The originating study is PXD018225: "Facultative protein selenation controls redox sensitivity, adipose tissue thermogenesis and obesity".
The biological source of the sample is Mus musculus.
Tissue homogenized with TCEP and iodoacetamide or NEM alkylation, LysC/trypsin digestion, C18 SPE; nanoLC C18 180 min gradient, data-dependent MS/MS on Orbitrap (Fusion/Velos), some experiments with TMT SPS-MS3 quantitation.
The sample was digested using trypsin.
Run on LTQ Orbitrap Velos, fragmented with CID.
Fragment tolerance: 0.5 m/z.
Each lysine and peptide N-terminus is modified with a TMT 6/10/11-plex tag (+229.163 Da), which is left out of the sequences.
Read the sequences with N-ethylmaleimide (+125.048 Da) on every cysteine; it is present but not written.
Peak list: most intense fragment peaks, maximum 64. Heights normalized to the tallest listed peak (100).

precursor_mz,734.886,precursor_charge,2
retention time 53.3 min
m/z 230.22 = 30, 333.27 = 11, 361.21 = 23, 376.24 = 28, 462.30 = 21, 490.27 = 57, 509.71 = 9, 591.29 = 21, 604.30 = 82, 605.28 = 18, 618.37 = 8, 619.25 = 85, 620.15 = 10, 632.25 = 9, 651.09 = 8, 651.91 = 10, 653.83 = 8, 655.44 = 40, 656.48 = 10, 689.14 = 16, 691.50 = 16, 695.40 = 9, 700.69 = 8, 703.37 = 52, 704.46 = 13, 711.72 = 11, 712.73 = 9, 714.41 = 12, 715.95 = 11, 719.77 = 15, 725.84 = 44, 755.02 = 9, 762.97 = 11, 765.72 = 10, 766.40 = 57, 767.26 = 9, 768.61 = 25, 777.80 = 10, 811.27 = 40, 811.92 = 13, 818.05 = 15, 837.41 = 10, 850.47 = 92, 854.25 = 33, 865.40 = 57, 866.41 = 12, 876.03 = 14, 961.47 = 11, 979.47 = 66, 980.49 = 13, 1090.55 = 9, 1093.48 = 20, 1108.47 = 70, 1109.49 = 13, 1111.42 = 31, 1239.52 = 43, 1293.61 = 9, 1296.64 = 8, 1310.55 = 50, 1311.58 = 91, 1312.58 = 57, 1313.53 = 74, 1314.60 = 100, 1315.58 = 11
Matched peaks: y4 850.47, b3 619.25, y2 604.30, y6 1108.47, y5 979.47, b2 490.27, b4 766.40, b5 865.40, y3 703.37, p-18^2 725.84, y1 376.24, b1 361.21, a3 591.29, a2 462.30, b6 1093.48, y2 iso1 605.28, y6 iso1 1109.49, y3 iso1 704.46, y5 iso1 980.49, b5 iso1 866.41, a1 333.27, y5-18 961.47, a5 837.41, b3 iso1 620.15, y6-18 1090.55, b4 iso1 767.26
Call: MEEFVCK
Probability correct: 99%
Other contenders: nothing close
Modified residues: only the fixed ones
Formula: C60[13C]8H107N11[15N]2O18S2
Intensity explained: 50%
Bond coverage: 6 of 6
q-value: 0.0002
Source protein: Adiponectin receptor protein 2 (Adipor2, Q8BQS5)
Position in protein: 91-97
Stretches of unproven order: none